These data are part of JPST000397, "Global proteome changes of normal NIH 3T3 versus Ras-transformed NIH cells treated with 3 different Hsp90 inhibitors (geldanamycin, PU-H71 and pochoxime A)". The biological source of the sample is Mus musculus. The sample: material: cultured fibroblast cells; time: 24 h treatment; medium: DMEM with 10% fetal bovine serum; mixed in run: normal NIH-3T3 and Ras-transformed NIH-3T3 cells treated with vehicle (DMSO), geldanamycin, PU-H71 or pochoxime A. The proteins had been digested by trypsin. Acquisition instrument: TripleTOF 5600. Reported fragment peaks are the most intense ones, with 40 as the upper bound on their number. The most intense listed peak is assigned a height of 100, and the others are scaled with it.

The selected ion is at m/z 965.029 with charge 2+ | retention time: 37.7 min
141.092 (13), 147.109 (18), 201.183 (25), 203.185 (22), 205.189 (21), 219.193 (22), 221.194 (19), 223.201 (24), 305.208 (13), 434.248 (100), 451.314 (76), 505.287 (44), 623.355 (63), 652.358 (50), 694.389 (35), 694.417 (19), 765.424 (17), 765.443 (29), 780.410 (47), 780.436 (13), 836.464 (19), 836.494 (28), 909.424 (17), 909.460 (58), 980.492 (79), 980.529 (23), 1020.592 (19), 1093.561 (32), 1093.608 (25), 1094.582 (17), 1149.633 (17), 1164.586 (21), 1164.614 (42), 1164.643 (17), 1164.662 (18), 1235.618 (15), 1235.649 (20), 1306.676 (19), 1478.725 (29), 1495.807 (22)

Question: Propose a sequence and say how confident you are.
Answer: (+304.21)-EAFQEALAAAGDK(+304.21) (99%)

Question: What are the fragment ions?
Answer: 305.208 is whole tag; 434.248 is b1; 451.314 is y1; 505.287 is b2; 623.355 is y3; 652.358 is b3; 694.417 is y4; 765.443 is y5; 780.410 is b4; 836.464 is y6; 909.460 is b5; 980.492 is b6; 1020.592 is y8; 1093.561 is b7; 1149.633 is y9; 1164.614 is b8; 1235.649 is b9; 1306.676 is b10; 1478.725 is b12; 1495.807 is y12

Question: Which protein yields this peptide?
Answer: Thioredoxin (Txn, P10639), residues 9 to 21.